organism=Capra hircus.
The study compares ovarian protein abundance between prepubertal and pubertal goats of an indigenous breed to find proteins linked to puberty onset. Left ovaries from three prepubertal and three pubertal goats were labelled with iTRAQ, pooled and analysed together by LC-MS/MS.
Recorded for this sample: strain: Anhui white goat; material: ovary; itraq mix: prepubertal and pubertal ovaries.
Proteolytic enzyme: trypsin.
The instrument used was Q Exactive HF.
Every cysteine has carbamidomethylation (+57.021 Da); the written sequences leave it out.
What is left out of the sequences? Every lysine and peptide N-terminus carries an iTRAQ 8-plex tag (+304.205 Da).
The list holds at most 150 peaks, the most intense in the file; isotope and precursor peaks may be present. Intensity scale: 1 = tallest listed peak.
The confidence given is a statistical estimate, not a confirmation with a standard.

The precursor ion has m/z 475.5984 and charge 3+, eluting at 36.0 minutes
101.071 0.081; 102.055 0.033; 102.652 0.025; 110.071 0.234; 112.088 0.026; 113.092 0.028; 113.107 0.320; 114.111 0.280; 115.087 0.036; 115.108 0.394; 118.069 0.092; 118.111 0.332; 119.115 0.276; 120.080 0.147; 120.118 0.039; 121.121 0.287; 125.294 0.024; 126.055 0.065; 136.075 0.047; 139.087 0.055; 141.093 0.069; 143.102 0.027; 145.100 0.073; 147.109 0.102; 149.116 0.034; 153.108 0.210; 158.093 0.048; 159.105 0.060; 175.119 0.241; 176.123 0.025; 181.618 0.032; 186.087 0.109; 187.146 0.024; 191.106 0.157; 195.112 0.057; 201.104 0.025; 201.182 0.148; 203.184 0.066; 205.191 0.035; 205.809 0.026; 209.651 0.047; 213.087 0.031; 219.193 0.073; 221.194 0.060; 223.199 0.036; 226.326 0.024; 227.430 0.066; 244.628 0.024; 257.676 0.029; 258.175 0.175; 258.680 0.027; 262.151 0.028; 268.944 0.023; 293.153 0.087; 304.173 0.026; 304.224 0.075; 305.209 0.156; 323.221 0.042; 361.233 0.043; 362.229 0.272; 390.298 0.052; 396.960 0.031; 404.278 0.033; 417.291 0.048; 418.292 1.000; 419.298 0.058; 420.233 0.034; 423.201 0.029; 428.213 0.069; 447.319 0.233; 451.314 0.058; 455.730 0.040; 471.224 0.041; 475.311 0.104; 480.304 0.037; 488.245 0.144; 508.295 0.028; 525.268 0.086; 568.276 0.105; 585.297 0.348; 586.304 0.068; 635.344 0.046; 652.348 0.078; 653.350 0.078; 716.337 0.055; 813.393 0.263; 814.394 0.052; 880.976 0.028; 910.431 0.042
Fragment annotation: y1 +R = 175.119, y4 +PSE = 488.245, y4^2 = 244.628, y5 +P = 585.297, y5^2 = 293.153, y6 +M = 716.337, y7 +P = 813.393, y8 +P = 910.431, y8^2 = 455.730, b1 +L = 418.292, y1-17 = 158.093, y4-17 = 471.224, y5-17 = 568.276, a1 = 390.298, E immonium = 102.055, R-17 immonium = 112.088, reporter = 113.107, reporter = 114.111, reporter = 115.108, reporter = 118.111, reporter = 119.115, reporter = 120.118, reporter = 121.121, y1+i = 176.123, b1+i = 419.298, y5+i = 586.304, y7+i = 814.394
Candidates:
- LPPPMPPSER [0.99]
Modified residues: only the fixed ones
Precursor mass error: -4.7 ppm
Intensity explained: 52%
Bonds covered: 7 of 9
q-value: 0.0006
Order not shown by the fragments: P7-E9